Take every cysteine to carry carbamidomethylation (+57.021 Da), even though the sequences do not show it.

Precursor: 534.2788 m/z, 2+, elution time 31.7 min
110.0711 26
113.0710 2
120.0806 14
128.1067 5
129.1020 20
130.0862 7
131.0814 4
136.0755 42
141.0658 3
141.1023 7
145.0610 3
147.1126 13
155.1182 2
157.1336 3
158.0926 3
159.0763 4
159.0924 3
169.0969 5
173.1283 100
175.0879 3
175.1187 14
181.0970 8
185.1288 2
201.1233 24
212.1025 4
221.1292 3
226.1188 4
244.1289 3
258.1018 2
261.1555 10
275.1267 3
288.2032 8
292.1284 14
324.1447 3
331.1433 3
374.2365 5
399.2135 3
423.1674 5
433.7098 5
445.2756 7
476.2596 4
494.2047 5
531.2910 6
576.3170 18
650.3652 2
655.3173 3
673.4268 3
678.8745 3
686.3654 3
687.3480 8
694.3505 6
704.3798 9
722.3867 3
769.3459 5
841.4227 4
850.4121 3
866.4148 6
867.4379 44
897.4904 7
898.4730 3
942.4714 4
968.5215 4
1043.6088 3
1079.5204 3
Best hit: TVYQMALNK
Estimated confidence: 0.99
Also possible: n/a
Modified residues: none
Formula: C47H78N12O14S
Mass error: -4.7 ppm
Matched intensity: 62%
Backbone bonds with an ion: 7 of 8
Observed mass: 1066.543 Da
Peak annotations:
ion	m/z
y1	147.1126
y2	261.1555
y3	374.2365
y4	445.2756
y5	576.3170
y6	704.3798
y7	867.4379
b2	201.1233
y1-H2O	129.1020
y1-NH3	130.0862
y2-NH3	244.1289
y6-NH3	687.3480
y7-NH3	850.4121
a2	173.1283
AL-CO internal	157.1336
AL internal	185.1288
YQ internal	292.1284
QMA internal	331.1433
YQM internal	423.1674
YQMA internal	494.2047
Imm-Y	136.0755

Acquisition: Organisms in this study: Homo sapiens and Mus musculus. Sample conditions: strain: C57BL/6; material: cerebellum; genotype: wild type; extract: whole tissue lysate (8 M urea); method: Orbitrap Exploris 480. Digestion of the proteins employed trypsin. The fragmentation method was HCD.